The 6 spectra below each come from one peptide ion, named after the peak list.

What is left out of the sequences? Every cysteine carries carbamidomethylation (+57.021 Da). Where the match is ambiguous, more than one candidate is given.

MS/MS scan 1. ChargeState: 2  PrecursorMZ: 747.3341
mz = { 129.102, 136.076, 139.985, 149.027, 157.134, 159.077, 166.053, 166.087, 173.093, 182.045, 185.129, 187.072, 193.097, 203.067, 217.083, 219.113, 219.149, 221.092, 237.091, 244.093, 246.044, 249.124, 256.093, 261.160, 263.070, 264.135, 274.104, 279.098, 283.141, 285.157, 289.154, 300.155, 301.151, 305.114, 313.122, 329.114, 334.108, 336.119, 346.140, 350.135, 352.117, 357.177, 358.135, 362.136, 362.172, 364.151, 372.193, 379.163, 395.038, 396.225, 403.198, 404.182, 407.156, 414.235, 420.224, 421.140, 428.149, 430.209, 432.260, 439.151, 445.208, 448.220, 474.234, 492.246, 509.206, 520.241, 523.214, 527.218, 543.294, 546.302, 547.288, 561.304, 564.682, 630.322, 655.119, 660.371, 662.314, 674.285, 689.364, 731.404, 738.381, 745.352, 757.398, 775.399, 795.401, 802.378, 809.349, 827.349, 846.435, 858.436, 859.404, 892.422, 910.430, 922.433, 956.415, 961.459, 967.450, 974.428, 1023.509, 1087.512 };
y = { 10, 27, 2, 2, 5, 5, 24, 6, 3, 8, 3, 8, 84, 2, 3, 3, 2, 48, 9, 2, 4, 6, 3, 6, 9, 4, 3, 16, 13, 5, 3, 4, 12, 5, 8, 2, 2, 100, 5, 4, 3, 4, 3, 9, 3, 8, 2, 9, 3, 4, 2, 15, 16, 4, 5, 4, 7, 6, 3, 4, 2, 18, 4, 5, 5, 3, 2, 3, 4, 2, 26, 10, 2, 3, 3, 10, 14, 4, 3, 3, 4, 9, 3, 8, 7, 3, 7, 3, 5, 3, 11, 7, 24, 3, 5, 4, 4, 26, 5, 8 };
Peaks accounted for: 166.087 -> y1 +F | 313.122 -> y2 +M(ox) | 428.149 -> y3 +D | 527.218 -> y4 +V | 674.285 -> y5 +F | 802.378 -> y6 +K | 859.404 -> y7 +G | 430.209 -> y7++ | 974.428 -> y8 +N(deam) | 1087.512 -> y9 +L | 221.092 -> b2 +GY | 336.119 -> b3 +D | 407.156 -> b4 +A | 520.241 -> b5 +L | 967.450 -> b9 | 249.124 -> y2-CH4SO | 364.151 -> y3-CH4SO | 509.206 -> y4-H2O | 738.381 -> y6-CH4SO | 795.401 -> y7-CH4SO | 910.430 -> y8-CH4SO | 956.415 -> y8-H2O | 1023.509 -> y9-CH4SO | 193.097 -> a2 | 379.163 -> a4 | 492.246 -> a5 | 157.134 -> internal AL-CO | 159.077 -> internal DA-CO | 185.129 -> internal AL | 187.072 -> internal DA | 263.070 -> internal DM(ox) | 279.098 -> internal YD | 300.155 -> internal DAL | 301.151 -> internal N(deam)GK | 350.135 -> internal YDA | 357.177 -> internal ALN(deam)G | 362.136 -> internal VDM(ox) | 362.172 -> internal FVD | 414.235 -> internal LN(deam)GK | 432.260 -> internal GKFV | 448.220 -> internal N(deam)GKF | 136.076 -> immonium Y
Leading candidate: GYDALN(deam)GKFVDM(ox)F
Confidence in the match: confident, 99%
Species: Caenorhabditis elegans

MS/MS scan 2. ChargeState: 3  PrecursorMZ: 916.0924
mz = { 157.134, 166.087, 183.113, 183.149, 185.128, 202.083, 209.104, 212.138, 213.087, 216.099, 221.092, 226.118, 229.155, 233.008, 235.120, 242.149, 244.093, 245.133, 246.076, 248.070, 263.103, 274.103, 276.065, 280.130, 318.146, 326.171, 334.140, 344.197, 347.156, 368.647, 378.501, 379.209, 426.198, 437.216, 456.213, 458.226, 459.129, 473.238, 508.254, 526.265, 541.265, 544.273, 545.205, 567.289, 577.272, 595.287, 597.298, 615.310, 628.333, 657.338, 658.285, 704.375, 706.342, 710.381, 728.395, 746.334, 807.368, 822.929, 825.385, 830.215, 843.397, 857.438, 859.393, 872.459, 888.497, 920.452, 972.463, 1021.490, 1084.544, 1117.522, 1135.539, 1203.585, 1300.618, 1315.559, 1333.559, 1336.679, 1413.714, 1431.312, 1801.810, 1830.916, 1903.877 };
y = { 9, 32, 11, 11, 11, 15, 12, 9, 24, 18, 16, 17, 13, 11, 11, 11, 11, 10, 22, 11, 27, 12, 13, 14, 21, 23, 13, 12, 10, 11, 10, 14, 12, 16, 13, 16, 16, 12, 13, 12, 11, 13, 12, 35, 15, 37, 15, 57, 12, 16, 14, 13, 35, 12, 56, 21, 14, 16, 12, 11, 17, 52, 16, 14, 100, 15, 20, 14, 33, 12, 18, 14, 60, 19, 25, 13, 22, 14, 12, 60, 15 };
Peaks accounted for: 166.087 -> y1 +F | 280.130 -> y2 +N | 706.342 -> y6 | 843.397 -> y7 +H | 1084.544 -> y10 +GLA | 1300.618 -> y12 +SE | 1413.714 -> y13 +I | 344.197 -> b3 +KNT | 473.238 -> b4 +E | 544.273 -> b5 +A | 615.310 -> b6 +A | 728.395 -> b7 +L | 857.438 -> b8 +E | 972.463 -> b9 +N(deam) | 1333.559 -> b12 +CNS | 1903.877 -> b18 | 263.103 -> y2-NH3 | 825.385 -> y7-H2O | 226.118 -> b2-NH3 | 456.213 -> b4-NH3 | 526.265 -> b5-H2O | 597.298 -> b6-H2O | 710.381 -> b7-H2O | 1315.559 -> b12-H2O | 658.285 -> b12-H2O++ | 242.149 -> internal GLA | 274.103 -> internal SEG | 326.171 -> internal PDL | 379.209 -> internal GLAH | 541.265 -> internal PDLTN
Leading candidate: KNTEAALEN(deam)CNSISEGLAHPDLTNF
Confidence in the match: probable, 90%
Lower-ranked matches: KNTEAALENCN(deam)SISEGLAHPDLTNF, unlikely, 10%
Positional isomers that this scan does not fully resolve.
Species: Caenorhabditis elegans

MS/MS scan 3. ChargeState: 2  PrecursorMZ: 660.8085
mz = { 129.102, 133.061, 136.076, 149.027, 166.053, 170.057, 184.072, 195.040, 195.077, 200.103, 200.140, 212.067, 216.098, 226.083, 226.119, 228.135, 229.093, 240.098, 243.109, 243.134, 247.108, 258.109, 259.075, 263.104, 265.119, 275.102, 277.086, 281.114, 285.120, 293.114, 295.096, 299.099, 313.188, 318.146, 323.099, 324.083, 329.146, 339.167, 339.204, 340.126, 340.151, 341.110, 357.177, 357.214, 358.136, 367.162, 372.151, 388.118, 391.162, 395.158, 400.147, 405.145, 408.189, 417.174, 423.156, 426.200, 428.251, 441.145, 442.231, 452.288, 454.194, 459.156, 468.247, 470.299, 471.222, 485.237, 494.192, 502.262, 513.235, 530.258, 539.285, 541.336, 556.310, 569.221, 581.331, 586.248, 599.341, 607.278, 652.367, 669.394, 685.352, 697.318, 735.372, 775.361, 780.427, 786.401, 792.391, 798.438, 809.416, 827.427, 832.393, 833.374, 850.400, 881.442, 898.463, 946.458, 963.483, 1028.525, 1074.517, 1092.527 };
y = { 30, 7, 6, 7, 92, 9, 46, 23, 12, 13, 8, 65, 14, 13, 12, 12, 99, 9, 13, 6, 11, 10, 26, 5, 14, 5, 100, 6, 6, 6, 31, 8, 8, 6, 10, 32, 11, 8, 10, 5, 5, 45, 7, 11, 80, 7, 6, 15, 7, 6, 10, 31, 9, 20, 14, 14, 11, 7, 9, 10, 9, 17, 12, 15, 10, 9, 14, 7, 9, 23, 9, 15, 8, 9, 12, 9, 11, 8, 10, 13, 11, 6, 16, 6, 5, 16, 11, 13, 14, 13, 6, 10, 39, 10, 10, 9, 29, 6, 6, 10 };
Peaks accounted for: 166.053 -> y1 +M(ox) | 295.096 -> y2 +E | 423.156 -> y3 +Q | 494.192 -> y4 +A | 607.278 -> y5 +L | 735.372 -> y6 +K | 850.400 -> y7 +D | 963.483 -> y8 +L | 1092.527 -> y9 +E | 229.093 -> b2 +NN | 358.136 -> b3 +E | 471.222 -> b4 +L | 586.248 -> b5 +D | 827.427 -> b7 +KL | 898.463 -> b8 +A | 277.086 -> y2-H2O | 405.145 -> y3-H2O | 786.401 -> y7-CH4SO | 832.393 -> y7-H2O | 833.374 -> y7-NH3 | 946.458 -> y8-NH3 | 1028.525 -> y9-CH4SO | 1074.517 -> y9-H2O | 212.067 -> b2-NH3 | 340.126 -> b3-H2O | 341.110 -> b3-NH3 | 454.194 -> b4-NH3 | 569.221 -> b5-NH3 | 697.318 -> b6-NH3 | 809.416 -> b7-H2O | 881.442 -> b8-NH3 | 200.103 -> internal AQ | 240.098 -> internal QE-H2O | 243.134 -> internal EL | 258.109 -> internal QE | 313.188 -> internal LAQ | 329.146 -> internal AQE | 339.167 -> internal NEL-H2O | 357.177 -> internal NEL | 357.214 -> internal LDK | 428.251 -> internal DKLA | 442.231 -> internal LAQE | 470.299 -> internal LDKL
Leading candidate: NNELDKLAQEM(ox)
Confidence in the match: confident, 99%
Species: Caenorhabditis elegans

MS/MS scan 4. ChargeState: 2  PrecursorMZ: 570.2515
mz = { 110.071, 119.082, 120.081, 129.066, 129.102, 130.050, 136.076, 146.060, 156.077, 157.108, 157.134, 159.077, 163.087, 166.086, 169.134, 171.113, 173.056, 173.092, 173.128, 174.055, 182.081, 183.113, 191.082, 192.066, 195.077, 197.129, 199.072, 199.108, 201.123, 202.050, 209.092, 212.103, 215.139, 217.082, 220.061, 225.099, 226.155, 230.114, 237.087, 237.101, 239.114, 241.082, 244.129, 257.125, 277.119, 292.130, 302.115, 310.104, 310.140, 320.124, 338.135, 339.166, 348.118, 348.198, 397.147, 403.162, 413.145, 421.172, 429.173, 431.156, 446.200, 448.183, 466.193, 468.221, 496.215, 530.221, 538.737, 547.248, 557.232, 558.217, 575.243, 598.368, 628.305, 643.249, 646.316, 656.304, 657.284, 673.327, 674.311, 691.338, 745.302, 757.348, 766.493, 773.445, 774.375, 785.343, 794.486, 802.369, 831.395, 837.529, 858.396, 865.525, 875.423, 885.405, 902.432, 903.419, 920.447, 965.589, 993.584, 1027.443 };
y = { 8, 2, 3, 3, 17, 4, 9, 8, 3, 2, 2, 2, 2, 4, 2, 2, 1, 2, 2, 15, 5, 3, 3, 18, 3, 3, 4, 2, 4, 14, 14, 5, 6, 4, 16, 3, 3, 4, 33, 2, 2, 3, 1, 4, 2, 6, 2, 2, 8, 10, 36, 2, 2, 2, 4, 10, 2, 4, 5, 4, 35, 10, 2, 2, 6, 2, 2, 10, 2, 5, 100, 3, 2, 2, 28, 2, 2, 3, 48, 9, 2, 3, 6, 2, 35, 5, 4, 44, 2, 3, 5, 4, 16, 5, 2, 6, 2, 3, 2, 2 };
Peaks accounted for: 237.087 -> y1 +W(diox) | 338.135 -> y2 +T | 466.193 -> y3 +Q | 446.200 -> b4 | 575.243 -> b5 +E | 674.311 -> b6 +V | 802.369 -> b7 +Q | 903.419 -> b8 +T | 320.124 -> y2-H2O | 448.183 -> y3-H2O | 547.248 -> y4-H2O | 429.173 -> b4-NH3 | 557.232 -> b5-H2O | 558.217 -> b5-NH3 | 656.304 -> b6-H2O | 657.284 -> b6-NH3 | 785.343 -> b7-NH3 | 885.405 -> b8-H2O | 646.316 -> a6 | 774.375 -> a7 | 875.423 -> a8 | 212.103 -> internal QT-H2O | 230.114 -> internal QT
Leading candidate: RSSDEVQTW(diox)
Confidence in the match: probable, 90%
Species: Caenorhabditis elegans

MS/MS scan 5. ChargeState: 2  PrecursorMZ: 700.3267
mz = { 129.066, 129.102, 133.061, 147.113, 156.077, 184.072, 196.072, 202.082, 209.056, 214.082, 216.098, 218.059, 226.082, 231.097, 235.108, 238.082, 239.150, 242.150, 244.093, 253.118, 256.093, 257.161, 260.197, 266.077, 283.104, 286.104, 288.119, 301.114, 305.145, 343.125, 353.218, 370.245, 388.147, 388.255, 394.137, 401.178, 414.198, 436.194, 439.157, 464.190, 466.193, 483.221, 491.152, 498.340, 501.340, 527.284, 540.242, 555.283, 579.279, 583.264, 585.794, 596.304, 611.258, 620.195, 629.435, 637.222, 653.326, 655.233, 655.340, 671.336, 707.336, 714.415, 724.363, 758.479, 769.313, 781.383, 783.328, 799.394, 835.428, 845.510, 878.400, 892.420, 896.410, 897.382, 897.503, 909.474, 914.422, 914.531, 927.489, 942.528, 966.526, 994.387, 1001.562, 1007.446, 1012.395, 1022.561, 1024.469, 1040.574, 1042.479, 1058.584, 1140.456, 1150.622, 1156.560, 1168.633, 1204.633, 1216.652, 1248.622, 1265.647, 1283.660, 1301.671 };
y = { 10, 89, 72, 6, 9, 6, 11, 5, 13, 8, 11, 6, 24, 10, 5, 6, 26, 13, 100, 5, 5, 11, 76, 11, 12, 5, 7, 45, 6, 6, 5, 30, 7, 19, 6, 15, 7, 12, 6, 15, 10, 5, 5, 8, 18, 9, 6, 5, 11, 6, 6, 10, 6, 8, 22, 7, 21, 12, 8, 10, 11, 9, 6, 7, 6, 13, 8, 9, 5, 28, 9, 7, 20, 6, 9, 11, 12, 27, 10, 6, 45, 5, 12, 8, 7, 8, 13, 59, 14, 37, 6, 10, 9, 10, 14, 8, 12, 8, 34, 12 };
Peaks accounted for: 260.197 -> y2 +KL | 388.255 -> y3 +Q | 501.340 -> y4 +I | 629.435 -> y5 +K | 758.479 -> y6 +E | 845.510 -> y7 +S | 1156.560 -> y10 +GSS(ph) | 244.093 -> b2 +DQ | 301.114 -> b3 +G | 388.147 -> b4 +S | 1012.395 -> b9 | 1140.456 -> b10 +Q | 370.245 -> y3-H2O | 914.531 -> y8-H3PO4 | 1001.562 -> y9-H3PO4 | 1058.584 -> y10-H3PO4 | 226.082 -> b2-H2O | 283.104 -> b3-H2O | 914.422 -> b9-H3PO4 | 994.387 -> b9-H2O | 1042.479 -> b10-H3PO4 | 585.794 -> b11-H3PO4++ | 216.098 -> a2 | 498.340 -> internal KIQK
Leading candidate: DQGSS(ph)SEKIQKL
Confidence in the match: probable, 90%
Species: Bos taurus

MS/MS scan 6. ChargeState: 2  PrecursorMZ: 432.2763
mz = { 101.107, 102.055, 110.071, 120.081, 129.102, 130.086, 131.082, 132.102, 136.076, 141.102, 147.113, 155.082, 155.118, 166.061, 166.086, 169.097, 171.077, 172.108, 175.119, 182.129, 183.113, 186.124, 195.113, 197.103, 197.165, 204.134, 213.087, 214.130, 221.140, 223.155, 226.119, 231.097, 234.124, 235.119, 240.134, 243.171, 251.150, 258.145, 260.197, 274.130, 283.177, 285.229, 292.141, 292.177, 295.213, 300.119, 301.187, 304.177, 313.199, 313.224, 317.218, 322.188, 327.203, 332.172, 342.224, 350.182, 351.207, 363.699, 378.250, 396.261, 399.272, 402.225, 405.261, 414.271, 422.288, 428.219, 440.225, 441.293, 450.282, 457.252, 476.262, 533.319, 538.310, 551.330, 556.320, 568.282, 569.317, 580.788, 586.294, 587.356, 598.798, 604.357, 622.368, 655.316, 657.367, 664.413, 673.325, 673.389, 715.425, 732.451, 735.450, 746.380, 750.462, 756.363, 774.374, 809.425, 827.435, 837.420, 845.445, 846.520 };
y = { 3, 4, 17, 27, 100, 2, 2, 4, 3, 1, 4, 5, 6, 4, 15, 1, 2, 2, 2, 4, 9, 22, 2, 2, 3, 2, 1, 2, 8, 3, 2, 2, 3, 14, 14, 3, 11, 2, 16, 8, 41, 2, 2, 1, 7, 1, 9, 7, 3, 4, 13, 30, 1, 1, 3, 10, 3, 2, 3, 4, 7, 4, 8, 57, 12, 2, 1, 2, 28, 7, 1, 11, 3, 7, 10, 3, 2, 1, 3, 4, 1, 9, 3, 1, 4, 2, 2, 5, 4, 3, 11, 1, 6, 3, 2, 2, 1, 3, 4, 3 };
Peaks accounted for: 132.102 -> y1 +L | 260.197 -> y2 +K | 317.218 -> y3 +G | 414.271 -> y4 +P | 551.330 -> y5 +H | 664.413 -> y6 +I | 735.450 -> y7 +A | 313.224 -> b3 +KAI | 450.282 -> b4 +H | 604.357 -> b6 +PG | 732.451 -> b7 +K | 243.171 -> y2-NH3 | 396.261 -> y4-H2O | 182.129 -> b2-H2O | 183.113 -> b2-NH3 | 295.213 -> b3-H2O | 715.425 -> b7-NH3 | 101.107 -> a1 | 285.229 -> a3 | 422.288 -> a4 | 283.177 -> internal PGK | 292.141 -> internal HPG | 322.188 -> internal AIH | 110.071 -> immonium H
Leading candidate: KAIHPGKL
Confidence in the match: confident, 99%
Species: Caenorhabditis elegans

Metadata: Sample: Caenorhabditis elegans. The proteins had been digested by chymotrypsin.